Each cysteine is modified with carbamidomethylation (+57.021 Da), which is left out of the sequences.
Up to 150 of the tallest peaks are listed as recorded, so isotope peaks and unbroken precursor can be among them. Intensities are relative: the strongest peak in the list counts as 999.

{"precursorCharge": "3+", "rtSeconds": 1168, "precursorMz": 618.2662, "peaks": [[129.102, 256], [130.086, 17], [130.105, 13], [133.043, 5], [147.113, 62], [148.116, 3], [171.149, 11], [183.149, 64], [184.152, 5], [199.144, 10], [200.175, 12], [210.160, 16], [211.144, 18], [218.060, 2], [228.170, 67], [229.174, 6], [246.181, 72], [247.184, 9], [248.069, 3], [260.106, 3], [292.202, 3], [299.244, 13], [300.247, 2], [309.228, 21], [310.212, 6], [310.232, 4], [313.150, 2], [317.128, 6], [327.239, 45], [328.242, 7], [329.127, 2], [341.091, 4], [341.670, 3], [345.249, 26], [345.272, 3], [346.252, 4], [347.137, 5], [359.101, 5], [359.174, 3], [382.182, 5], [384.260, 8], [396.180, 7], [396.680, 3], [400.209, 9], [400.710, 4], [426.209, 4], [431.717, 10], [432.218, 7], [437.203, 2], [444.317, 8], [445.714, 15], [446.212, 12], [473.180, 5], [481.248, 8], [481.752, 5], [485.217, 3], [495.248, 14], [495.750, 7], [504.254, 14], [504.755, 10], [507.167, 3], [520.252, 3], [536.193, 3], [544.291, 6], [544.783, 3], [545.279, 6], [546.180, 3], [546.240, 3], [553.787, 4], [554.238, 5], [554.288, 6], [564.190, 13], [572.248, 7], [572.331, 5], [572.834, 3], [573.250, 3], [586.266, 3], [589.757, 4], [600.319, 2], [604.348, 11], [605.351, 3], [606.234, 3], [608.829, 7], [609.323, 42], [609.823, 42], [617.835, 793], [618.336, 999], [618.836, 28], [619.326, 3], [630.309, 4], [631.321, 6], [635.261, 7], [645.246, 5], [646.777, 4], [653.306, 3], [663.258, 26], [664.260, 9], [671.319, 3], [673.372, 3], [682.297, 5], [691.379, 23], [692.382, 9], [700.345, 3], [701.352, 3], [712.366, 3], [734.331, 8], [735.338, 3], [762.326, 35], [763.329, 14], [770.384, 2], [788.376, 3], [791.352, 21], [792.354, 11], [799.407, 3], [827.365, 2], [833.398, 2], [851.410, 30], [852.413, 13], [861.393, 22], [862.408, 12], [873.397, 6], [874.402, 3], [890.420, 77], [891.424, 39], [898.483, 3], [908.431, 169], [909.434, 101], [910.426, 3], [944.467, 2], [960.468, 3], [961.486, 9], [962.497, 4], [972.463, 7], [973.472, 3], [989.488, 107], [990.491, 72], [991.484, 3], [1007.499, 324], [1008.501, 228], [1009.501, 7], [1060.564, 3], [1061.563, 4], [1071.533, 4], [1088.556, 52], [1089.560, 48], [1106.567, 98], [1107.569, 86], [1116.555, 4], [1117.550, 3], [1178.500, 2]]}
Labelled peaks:
ion	m/z
y1	147.113
y10++	546.240
y11	1178.500
y11++	589.757
y12++	646.777
y13++	682.297
y1-H2O	129.102
y1-NH3	130.086
y5-NH3	554.288
b3-H2O	359.101
immonium C(cam)	133.043
y1-H2O isotope	130.105
y1 isotope	148.116
First choice: ESCIANSGSDCTSHLSK, 0.90
Mods: only the fixed ones
Theoretical neutral mass: 1851.7727 Da
Mass error: +2.2 ppm
Explained intensity: 8%
Species: Homo sapiens
Precursor neutral mass: 1851.777 Da

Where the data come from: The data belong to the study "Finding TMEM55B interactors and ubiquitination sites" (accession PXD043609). The sample analysed here came from Homo sapiens. Experimental condition: strain: U2OS; material: cells; genotype: overexpression of TMEM55B-GFP; extract: GFP immunoprecipitation, gel bands. Protease for the digest: trypsin. The instrument was Orbitrap Fusion Lumos, and the fragmentation method was HCD.